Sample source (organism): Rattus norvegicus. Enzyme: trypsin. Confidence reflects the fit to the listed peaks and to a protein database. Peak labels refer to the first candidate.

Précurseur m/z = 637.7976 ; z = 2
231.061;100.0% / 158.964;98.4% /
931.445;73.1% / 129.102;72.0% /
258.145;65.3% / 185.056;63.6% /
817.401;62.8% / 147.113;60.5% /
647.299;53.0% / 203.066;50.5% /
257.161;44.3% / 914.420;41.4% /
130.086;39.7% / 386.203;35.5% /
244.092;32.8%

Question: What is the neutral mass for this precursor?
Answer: M = (m/z − 1.00728) × 2 = 1273.581 Da.

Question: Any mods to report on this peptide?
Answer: No, none.

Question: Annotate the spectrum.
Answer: 147.113 y1, 647.299 y5, 817.401 y7, 931.445 y8, 231.061 b2, 129.102 y1-H2O, 130.086 y1-NH3, 257.161 y2-H2O, 258.145 y2-NH3, 386.203 y3-H2O, 914.420 y8-NH3, 203.066 a2, 244.092 int(NE)

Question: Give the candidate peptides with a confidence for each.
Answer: DDINGLNEEQK - confident, 99%

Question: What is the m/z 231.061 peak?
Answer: For m/z 231.061, the assignment is b2: the first 2 residues (DD), charge 1+.

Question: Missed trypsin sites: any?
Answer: None.

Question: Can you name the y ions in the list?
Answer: y1, y5, y7 and y8.

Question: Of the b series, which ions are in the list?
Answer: b2.